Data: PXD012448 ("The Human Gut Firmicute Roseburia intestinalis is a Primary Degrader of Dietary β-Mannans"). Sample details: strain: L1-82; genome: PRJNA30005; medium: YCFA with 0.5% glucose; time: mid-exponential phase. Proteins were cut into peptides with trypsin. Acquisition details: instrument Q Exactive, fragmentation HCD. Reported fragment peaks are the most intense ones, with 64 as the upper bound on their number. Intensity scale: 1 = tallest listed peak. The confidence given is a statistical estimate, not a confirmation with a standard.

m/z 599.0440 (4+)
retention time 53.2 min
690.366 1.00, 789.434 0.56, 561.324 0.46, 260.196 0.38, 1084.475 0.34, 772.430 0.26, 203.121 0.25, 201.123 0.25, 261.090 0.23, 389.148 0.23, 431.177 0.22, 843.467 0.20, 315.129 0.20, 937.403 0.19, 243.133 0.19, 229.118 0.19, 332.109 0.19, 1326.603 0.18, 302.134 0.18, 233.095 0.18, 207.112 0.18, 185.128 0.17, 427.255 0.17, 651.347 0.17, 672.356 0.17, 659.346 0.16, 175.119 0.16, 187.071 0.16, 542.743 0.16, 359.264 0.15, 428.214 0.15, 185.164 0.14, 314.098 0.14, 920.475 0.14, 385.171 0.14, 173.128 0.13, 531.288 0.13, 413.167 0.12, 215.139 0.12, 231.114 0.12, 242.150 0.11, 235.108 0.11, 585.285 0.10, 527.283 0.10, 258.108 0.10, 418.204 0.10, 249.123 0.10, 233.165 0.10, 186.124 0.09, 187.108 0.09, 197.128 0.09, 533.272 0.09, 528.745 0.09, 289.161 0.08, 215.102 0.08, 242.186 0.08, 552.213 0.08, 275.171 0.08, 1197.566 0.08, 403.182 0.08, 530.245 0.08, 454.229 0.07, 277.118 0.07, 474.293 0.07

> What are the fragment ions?
260.196: y2 | 359.264: y3 | 474.293: y4 | 561.324: y5 | 690.366: y6 | 789.434: y7 | 920.475: y8 | 261.090: b2 | 389.148: b3 | 552.213: b4 | 937.403: b7 | 1084.475: b8 | 542.743: b8^2 | 1197.566: b9 | 1326.603: b10 | 242.186: y2-18 | 672.356: y6-18 | 233.095: a2 | 187.108: DV-28 internal | 201.123: VE-28 internal | 203.121: MV-28 internal | 215.102: DV internal | 215.139: IE-28 internal | 229.118: VE internal | 231.114: MV internal | 243.133: IE internal | 249.123: EF-28 internal | 258.108: EQ internal | 277.118: EF internal | 302.134: SDV internal | 314.098: ESD-18 internal | 332.109: ESD internal | 431.177: VESD internal | 533.272: KQEF internal

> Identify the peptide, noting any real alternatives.
MEQYKQEFIEFMVESDVLK
How sure: 0.99
Looks chimeric with: DAQLVAENIALQLENR, charge 3, m/z 599.66; its peaks: 175.119: y1 | 187.071: b2 | 289.161: y2 | 315.129: b3 | 418.204: y3 | 428.214: b4 | 527.283: b5 | 531.288: y4 | 659.346: y5 | 772.430: y6 | 843.467: y7